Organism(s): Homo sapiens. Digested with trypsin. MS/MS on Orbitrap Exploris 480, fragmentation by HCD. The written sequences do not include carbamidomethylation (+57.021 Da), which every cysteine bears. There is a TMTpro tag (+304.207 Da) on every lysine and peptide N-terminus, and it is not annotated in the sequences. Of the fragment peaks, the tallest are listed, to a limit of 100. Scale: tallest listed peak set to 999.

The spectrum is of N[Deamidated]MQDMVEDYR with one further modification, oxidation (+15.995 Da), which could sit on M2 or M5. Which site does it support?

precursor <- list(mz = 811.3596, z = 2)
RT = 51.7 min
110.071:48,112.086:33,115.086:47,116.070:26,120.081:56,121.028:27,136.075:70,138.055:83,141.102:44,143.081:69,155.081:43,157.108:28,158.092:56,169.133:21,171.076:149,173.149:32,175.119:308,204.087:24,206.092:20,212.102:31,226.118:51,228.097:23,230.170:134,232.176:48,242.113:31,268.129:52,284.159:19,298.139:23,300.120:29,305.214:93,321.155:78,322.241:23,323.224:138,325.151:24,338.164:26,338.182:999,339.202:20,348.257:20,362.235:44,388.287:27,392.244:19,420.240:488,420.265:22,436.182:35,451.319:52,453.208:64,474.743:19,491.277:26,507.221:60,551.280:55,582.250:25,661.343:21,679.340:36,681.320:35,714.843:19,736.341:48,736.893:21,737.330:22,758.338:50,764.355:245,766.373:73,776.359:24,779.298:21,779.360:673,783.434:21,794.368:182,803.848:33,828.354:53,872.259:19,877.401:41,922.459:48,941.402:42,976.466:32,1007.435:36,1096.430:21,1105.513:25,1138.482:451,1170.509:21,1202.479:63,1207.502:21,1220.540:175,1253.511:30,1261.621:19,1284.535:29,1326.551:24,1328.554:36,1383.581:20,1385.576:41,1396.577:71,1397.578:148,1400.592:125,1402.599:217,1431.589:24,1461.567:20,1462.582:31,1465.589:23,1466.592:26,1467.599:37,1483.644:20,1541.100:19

So it is M5: N[Deamidated]MQDM[Oxidation]VEDYR. The observation of b_2 at 551.280, b_4 at 794.368 and y_6 at 828.354 is consistent with M5 and inconsistent with M2.

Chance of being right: 0.99
Fragment assignments: imm R-NH3 (112.086), imm Y (136.075), y_1-H2O (157.108), y_1-NH3 (158.092), y_1 (175.119), whole tag (305.214), y_2-NH3 (321.155), y_2 (338.182), a_1 (392.244), b_1 (420.240), y_3-NH3 (436.182), y_3 (453.208), b_2 (551.280), y_4 (582.250), b_3 (679.340), y_5 (681.320), y_6-CH4SO (764.355), a_4 (766.373), b_4-H2O (776.359), precursor-CH4SO++ (779.360), b_4 (794.368), y_6 (828.354), b_5-CH4SO (877.401), b_5 (941.402), b_6-CH4SO (976.466), y_8-CH4SO (1007.435), b_7-CH4SO (1105.513), y_9-CH4SO (1138.482), y_9 (1202.479), b_8-CH4SO (1220.540), b_8 (1284.535)